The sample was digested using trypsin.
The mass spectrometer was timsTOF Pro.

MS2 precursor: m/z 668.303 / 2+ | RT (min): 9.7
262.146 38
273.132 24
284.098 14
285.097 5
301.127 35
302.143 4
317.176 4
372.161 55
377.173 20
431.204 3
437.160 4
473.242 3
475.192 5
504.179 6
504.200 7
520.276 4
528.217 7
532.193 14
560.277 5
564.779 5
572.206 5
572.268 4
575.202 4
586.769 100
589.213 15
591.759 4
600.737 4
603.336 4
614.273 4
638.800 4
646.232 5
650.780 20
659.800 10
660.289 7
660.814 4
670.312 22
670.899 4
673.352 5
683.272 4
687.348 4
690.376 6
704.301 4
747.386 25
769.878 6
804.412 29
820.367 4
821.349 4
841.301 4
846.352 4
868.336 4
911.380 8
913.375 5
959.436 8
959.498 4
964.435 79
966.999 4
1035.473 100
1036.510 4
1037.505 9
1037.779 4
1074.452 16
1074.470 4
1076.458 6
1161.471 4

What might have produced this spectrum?
YHAC(+57.02)GGSLLN(+0.98)SR (very high)

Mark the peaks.
262.146 -> y2; 377.173 -> y3; 603.336 -> y5; 690.376 -> y6; 747.386 -> y7; 804.412 -> y8; 964.435 -> y9; 1035.473 -> y10; 586.769 -> y11++; 301.127 -> b2; 372.161 -> b3; 532.193 -> b4; 589.213 -> b5; 646.232 -> b6; 846.352 -> b8; 959.436 -> b9; 1074.470 -> b10; 1161.471 -> b11; 473.242 -> y4-NH3; 673.352 -> y6-NH3; 273.132 -> a2; 659.800 -> precursor-NH3++